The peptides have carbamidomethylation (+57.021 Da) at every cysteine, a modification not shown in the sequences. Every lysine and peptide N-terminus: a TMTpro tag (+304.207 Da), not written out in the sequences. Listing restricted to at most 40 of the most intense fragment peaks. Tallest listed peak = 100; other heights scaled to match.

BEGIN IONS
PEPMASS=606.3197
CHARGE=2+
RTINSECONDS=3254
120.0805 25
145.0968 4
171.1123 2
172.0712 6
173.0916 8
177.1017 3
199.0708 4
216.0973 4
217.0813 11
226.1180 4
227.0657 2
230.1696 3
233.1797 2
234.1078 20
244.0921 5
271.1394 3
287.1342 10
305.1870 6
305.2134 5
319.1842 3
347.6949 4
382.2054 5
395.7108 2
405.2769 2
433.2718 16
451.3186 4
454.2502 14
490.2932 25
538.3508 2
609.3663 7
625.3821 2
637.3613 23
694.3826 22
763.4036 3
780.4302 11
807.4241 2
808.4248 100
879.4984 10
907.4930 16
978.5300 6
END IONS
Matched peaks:
  234.1078 y2+ +TN
  433.2718 b1+ +Q
  490.2932 b2+ +G
  637.3613 b3+ +F
  694.3826 b4+ +G
  808.4248 b5+ +N
  907.4930 b6+ +V
  978.5300 b7+ +A
  216.0973 y2-H2O+
  217.0813 y2-NH3+
  287.1342 y3-H2O+
  405.2769 a1+
  609.3663 a3+
  780.4302 a5+
  879.4984 a6+
  145.0968 int(AT-CO)
  171.1123 int(VA)
  172.0712 int(GN)
  173.0916 int(AT)
  271.1394 int(GNV)
  120.0805 imm F
  305.2134 intact tag
Top candidate: QGFGNVATN
Confidence: 99%
Other contenders: nothing close
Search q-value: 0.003 | Protein match: Fibrinogen beta chain (FGB, P02675) | Precursor neutral mass: 1210.625 Da

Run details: The specimen is from Homo sapiens. Enzymatic digestion was performed using trypsin. Acquisition: HCD on Orbitrap Exploris 480.